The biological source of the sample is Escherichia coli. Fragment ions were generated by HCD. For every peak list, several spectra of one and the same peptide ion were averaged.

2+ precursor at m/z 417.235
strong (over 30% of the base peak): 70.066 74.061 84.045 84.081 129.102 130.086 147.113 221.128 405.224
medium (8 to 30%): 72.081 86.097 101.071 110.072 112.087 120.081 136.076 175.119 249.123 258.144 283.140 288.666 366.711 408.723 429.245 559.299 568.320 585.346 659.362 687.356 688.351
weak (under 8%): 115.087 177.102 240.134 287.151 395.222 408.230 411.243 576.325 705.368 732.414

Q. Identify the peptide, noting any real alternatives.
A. TFRPGQK - firm, 99%

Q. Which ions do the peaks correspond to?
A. 70.066 = imm. P, 74.061 = a(1), 84.045 = imm. Q-NH3, 84.081 = imm. K-NH3, 101.071 = imm. Q, 112.087 = imm. R-NH3, 120.081 = imm. F, 129.102 = y(1)-H2O, 130.086 = y(1)-NH3, 147.113 = y(1), 221.128 = a(2), 249.123 = b(2), 258.144 = y(2)-NH3, 283.140 = internal PGQ, 366.711 = y(6)++, 405.224 = b(3), 408.230 = prec-H2O++, 408.723 = prec-NH3++, 429.245 = y(4), 559.299 = b(5), 568.320 = y(5)-NH3, 585.346 = y(5), 659.362 = a(6), 687.356 = b(6), 688.351 = b(6) 13C, 732.414 = y(6)